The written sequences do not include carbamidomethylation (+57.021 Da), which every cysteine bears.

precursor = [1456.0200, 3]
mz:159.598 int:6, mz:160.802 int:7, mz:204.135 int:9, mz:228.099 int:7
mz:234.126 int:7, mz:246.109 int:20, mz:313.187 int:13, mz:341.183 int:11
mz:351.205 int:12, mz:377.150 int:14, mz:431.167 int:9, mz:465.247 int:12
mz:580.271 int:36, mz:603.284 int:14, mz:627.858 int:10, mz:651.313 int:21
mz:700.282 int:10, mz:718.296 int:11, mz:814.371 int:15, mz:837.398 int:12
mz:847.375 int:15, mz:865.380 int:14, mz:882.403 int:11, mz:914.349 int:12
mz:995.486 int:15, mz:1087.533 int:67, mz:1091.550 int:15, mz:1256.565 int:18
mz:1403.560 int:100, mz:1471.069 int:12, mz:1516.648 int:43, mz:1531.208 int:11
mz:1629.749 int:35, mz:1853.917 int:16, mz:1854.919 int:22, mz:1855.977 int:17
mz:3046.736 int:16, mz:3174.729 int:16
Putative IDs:
* EFENIGAIGLELWQVRSGTIFDNFLITDDEEYADNFGK [90%]
Mods: none
Formula: C198H289N47O65
Theoretical neutral mass: 4365.0754 Da
Intensity explained: 48%
Cleavages seen: 10 of 37
Protein match: Calreticulin-3 (CALR3, Q96L12)
Location: 293-330
Organism: Homo sapiens
Precursor neutral mass: 4365.038 Da
Residues whose order the peaks leave open: E1-R16, S17-F24, T27-E31, G37-K38
Peak labels: 204.135 = y2 +GK; 351.205 = y3 +F; 465.247 = y4 +N; 580.271 = y5 +D; 651.313 = y6 +A; 814.371 = y7 +Y; 1403.560 = y12; 1516.648 = y13 +I; 1629.749 = y14 +L; 1855.977 = b16; 228.099 = int(SGT-H2O); 246.109 = int(SGT); 377.150 = int(FDN)

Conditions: This one is from Homo sapiens. Frag. method: HCD.